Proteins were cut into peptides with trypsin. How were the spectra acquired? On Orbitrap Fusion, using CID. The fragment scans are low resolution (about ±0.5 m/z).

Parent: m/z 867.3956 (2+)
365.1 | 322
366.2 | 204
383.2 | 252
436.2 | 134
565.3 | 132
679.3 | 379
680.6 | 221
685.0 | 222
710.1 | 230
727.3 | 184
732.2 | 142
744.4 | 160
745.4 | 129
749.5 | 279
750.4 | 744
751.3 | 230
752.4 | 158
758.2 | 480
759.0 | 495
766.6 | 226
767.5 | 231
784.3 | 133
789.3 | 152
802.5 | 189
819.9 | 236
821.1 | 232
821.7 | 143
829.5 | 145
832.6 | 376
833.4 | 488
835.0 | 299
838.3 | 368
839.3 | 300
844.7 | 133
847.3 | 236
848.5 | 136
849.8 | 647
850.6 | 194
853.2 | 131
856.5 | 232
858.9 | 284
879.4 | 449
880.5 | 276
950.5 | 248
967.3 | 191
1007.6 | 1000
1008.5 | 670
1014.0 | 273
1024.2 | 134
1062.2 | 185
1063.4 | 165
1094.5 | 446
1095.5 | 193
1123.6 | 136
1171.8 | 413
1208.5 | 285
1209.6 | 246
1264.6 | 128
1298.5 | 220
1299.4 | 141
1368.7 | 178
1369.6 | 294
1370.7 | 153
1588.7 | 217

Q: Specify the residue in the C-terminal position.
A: Lysine, K.

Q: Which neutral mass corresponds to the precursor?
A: 1732.777 Da; that is (m/z − 1.00728) times 2.

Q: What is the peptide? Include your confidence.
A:
1) AFFC(+57.02)NSGAEANEAAFK (99%)

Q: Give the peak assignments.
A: 365.1 (y3), 366.2 (b3), 436.2 (y4), 565.3 (y5), 679.3 (y6), 685.0 (y13 2+), 727.3 (b6), 750.4 (y7), 751.3 (y7 13C), 758.2 (y14 2+), 784.3 (b7), 838.3 (b8-NH3), 879.4 (y8), 880.5 (y8 13C), 950.5 (y9), 967.3 (b9-NH3), 1007.6 (y10), 1008.5 (y10 13C), 1094.5 (y11), 1095.5 (y11 13C), 1208.5 (y12), 1209.6 (y12 13C), 1298.5 (b12), 1299.4 (b12 13C), 1368.7 (y13), 1369.6 (b13), 1370.7 (b13 13C)

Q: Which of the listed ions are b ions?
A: b3, b6, b7, b12 and b13.